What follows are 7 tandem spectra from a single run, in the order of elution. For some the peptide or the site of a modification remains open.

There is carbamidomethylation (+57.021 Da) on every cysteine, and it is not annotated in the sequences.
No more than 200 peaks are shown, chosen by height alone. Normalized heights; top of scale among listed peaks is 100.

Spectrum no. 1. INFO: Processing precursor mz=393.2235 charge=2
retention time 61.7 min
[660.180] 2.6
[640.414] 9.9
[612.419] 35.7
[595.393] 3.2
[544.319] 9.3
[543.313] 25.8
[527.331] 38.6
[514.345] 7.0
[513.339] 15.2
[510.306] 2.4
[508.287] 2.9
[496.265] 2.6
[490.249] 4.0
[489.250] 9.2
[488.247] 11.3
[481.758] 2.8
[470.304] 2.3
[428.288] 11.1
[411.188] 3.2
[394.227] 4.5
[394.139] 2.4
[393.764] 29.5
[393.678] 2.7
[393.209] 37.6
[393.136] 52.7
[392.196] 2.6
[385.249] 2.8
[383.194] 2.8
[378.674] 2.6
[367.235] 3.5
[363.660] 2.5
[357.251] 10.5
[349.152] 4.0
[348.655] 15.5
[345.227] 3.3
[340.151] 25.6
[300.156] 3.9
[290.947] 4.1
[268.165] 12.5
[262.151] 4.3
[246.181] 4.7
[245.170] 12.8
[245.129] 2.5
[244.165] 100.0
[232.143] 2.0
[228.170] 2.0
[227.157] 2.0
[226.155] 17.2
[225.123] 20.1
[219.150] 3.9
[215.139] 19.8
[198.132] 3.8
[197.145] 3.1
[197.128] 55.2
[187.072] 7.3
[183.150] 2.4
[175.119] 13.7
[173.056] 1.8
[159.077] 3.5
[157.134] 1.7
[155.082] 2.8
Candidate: ELDALPK [strong]
Molecular formula: C35H60N8O12
Monoisotopic mass: 784.4331 Da
Error: -0.8 ppm
Protein: Chaperone protein ClpB (clpB, Q9HVN5)
Residues whose order the peaks leave open: E1-L2, P6-K7
Identified fragments: 159.077 (internal DA-28), 187.072 (internal DA), 215.139 (a2), 225.123 (b2-18), 226.155 (y2-18), 227.157 (y2-18+i), 244.165 (y2), 245.170 (y2+i), 300.156 (internal LDA), 340.151 (b3-18), 357.251 (y3), 411.188 (b4-18), 428.288 (y4), 543.313 (y5), 544.319 (y5+i)

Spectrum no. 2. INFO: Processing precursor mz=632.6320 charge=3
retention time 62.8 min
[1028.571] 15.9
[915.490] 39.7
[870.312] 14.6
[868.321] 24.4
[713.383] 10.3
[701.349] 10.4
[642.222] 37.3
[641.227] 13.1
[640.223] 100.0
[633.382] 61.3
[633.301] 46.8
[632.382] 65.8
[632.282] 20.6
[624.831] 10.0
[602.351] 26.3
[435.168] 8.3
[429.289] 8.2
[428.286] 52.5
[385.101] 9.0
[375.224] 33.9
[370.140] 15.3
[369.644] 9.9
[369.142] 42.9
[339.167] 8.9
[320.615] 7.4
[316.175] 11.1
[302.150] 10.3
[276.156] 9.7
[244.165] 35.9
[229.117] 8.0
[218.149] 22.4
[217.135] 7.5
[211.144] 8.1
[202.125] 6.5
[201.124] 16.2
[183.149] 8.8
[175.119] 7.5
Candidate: unknown

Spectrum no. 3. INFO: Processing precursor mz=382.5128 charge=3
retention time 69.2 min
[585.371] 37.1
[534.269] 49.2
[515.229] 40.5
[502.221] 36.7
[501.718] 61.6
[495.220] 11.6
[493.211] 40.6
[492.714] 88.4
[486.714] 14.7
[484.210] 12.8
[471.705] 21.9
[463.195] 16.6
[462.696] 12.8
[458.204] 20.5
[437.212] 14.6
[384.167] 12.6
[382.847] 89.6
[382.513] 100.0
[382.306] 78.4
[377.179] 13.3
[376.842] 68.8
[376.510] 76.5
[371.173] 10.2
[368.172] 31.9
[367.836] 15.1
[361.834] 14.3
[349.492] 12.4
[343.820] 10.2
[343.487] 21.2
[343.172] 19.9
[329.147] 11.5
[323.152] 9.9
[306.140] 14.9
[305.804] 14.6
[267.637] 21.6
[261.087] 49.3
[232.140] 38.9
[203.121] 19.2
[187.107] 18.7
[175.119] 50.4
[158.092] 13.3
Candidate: unknown

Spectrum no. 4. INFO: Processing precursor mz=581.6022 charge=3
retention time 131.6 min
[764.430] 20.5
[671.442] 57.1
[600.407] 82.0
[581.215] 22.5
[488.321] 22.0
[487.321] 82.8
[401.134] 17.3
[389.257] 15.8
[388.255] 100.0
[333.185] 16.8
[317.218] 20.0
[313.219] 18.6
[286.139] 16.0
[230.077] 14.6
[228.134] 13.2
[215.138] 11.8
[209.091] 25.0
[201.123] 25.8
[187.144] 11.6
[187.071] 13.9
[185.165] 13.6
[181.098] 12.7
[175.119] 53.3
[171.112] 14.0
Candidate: not identified

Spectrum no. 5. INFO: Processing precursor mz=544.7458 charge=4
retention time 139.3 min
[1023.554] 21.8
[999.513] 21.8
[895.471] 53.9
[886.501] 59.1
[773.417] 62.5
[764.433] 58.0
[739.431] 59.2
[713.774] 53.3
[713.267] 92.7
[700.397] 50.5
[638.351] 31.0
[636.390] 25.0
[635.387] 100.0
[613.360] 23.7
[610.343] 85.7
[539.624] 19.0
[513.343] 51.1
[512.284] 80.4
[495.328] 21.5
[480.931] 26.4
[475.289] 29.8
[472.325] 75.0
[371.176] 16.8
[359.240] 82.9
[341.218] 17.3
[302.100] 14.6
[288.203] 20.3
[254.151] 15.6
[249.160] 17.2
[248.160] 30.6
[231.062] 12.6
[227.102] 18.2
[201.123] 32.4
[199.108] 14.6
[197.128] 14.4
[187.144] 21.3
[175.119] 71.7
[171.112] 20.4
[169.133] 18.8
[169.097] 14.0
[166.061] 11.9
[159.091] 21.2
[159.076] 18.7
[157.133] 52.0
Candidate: none found

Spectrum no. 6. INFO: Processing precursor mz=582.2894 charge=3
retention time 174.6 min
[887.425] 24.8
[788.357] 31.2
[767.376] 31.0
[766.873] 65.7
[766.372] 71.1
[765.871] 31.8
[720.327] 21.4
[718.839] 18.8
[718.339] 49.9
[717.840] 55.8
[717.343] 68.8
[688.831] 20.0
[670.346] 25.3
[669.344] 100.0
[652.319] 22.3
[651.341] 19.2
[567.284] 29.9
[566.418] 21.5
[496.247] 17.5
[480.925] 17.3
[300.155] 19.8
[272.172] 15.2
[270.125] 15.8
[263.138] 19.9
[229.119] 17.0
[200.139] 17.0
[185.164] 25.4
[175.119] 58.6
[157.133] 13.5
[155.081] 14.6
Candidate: not identified

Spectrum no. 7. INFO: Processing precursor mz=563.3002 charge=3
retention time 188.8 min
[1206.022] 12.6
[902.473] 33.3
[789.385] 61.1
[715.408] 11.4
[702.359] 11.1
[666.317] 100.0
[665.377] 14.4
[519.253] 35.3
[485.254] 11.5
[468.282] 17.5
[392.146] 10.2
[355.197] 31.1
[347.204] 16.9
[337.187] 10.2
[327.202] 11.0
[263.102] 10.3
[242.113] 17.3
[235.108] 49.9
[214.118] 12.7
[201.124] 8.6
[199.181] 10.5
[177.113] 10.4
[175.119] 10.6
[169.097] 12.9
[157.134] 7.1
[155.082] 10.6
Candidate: no reliable match

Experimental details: Organism(s): Pseudomonas aeruginosa PAO1. Sample details: material: cells; medium: M9 minimal medium; time: 16 h (mid-log phase). Proteolysis: trypsin. Mass spectrometer: Q Exactive.